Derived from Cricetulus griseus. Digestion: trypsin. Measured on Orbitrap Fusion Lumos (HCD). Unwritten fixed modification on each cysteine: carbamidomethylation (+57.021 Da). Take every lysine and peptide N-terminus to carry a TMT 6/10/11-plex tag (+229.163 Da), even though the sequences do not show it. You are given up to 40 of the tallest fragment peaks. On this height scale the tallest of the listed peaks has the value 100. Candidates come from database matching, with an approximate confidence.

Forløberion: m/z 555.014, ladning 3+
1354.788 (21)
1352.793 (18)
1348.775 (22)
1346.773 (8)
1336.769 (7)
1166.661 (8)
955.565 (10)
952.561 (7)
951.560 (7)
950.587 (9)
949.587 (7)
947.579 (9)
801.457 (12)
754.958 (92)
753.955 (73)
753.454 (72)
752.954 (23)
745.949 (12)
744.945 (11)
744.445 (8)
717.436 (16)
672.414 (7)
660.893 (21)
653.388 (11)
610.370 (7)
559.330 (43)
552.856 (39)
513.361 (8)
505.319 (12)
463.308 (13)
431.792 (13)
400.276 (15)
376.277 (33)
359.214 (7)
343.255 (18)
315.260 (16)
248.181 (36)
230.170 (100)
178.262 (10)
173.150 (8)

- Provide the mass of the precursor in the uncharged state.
  The calculation (m/z − 1.00728) × 3 returns 1662.020 Da.

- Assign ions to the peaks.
  376.277 is y1, 505.319 is y2, 431.792 is y3(2+), 552.856 is y5(2+), 610.370 is y6(2+), 660.893 is y7(2+), 343.255 is b1, 559.330 is b3, 672.414 is b4, 801.457 is b5, 315.260 is a1, 230.170 is tag ion

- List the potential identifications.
  * LTDLEKEK (prob. 0.99)